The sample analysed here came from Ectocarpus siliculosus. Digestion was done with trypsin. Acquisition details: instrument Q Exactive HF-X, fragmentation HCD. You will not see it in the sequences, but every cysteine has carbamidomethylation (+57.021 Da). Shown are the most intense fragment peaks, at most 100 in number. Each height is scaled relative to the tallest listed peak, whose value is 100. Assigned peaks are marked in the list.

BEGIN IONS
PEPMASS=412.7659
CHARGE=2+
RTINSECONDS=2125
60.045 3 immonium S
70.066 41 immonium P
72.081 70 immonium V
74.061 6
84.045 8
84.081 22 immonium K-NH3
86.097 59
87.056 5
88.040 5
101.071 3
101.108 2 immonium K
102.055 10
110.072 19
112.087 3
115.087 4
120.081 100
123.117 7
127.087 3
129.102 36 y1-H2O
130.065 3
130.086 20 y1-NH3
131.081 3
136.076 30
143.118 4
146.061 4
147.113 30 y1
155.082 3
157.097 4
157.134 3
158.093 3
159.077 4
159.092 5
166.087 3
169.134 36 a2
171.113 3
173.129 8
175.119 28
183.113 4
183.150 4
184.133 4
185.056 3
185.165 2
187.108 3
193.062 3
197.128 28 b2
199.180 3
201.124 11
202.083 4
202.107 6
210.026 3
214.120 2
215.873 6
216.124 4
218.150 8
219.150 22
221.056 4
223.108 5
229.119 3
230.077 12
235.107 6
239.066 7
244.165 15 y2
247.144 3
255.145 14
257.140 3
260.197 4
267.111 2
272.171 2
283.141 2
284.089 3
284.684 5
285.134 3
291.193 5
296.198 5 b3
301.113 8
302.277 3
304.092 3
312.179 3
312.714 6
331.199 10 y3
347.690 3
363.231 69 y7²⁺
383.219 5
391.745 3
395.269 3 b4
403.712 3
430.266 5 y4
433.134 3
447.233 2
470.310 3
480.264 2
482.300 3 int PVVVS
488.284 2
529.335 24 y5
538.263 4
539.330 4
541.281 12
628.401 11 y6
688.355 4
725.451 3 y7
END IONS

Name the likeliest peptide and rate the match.
VPVVVSPK [very high]